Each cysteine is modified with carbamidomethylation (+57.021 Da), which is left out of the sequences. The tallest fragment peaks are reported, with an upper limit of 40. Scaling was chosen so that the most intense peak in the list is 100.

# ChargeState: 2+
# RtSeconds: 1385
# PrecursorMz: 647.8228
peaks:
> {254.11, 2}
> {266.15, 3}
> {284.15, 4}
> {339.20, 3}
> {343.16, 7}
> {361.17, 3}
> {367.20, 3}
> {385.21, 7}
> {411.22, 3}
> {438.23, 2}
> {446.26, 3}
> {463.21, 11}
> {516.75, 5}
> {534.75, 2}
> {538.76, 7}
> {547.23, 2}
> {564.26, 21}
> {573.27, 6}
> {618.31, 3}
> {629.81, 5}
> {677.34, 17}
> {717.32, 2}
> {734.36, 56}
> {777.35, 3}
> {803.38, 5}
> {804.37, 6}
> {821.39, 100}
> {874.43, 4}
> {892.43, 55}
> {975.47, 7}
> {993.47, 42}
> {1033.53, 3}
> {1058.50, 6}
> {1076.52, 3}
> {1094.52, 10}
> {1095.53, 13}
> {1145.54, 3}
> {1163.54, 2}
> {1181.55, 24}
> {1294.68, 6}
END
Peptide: ISTTASGLTCQR
Confidence: 99%
Mods: only the fixed ones
Mass error: -2.8 ppm
Intensity explained: 84%
Cleavages seen: 9 of 11
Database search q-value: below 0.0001
Fragment annotation: 361.17 int(STTA), 385.21 b(4)-H2O, 463.21 y(3), 538.76 y(10)-H2O++, 547.23 y(4)-NH3, 564.26 y(4), 618.31 b(7), 677.34 y(5), 734.36 y(6), 803.38 y(7)-H2O, 804.37 y(7)-NH3, 821.39 y(7), 892.43 y(8), 975.47 y(9)-H2O, 993.47 y(9), 1076.52 y(10)-H2O, 1094.52 y(10), 1095.53 y(10) iso1, 1163.54 y(11)-H2O, 1181.55 y(11)

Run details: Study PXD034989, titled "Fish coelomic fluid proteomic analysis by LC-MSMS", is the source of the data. Proteins were cut into peptides with trypsin. Run on timsTOF Pro.